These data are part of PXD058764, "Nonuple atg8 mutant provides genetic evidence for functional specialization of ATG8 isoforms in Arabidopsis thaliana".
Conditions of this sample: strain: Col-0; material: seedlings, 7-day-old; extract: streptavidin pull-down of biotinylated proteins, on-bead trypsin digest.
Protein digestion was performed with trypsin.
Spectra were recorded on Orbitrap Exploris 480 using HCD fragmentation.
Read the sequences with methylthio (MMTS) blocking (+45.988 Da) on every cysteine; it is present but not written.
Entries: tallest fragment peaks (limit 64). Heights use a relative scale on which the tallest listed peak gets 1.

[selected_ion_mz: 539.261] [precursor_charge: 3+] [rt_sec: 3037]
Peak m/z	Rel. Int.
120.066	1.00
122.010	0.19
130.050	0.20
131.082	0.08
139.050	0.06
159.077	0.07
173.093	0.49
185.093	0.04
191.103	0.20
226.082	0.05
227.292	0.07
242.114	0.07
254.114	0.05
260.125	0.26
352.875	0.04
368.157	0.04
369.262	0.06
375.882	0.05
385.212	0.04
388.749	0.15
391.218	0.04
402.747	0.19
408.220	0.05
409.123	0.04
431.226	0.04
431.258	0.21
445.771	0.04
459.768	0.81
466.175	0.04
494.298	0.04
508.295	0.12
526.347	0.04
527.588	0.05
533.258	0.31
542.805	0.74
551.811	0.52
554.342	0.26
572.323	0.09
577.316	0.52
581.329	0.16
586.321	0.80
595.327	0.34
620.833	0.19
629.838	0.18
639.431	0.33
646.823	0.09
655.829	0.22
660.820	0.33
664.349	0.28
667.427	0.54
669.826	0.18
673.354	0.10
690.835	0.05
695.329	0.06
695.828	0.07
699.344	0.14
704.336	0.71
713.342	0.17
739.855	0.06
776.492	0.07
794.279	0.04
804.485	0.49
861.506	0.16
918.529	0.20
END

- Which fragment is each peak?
  y1: 120.07
int. SA-CO: 131.08
int. SA: 159.08
y2-H2O: 173.09
int. PS: 185.09
y2: 191.10
int. GPS: 242.11
y3-H2O: 260.13
b3: 369.26
b7²⁺: 402.75
y4-H2O: 409.12
b8²⁺: 431.26
b9²⁺: 459.77
y10-H2O²⁺: 466.18
b10²⁺: 508.30
a5: 526.35
precursor-H2O³⁺: 533.26
b11-H2O²⁺: 542.81
b11²⁺: 551.81
b5: 554.34
b12-H2O²⁺: 586.32
b12²⁺: 595.33
a6: 639.43
b13-H2O²⁺: 660.82
b6: 667.43
b13²⁺: 669.83
b14-H2O²⁺: 704.34
b14²⁺: 713.34
b15-H2O²⁺: 739.86
a7: 776.49
y9-H2O: 794.28
b7: 804.49
b8: 861.51
b9: 918.53

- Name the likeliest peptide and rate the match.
  RVLGQLHGGPSSCSAT
Chance of being right: 0.99
Other possibilities: none found

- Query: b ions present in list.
  b3, b5, b6, b7, b8, b9, b10, b11, b12, b13 and b14.

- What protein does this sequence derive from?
  Lysyl endopeptidase (Q7M135, Lysobacter enzymogenes), residues 204 to 219 (not unique: other genes encoding it, 1).

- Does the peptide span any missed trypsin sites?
  Missed cleavage count: 1; located after R1.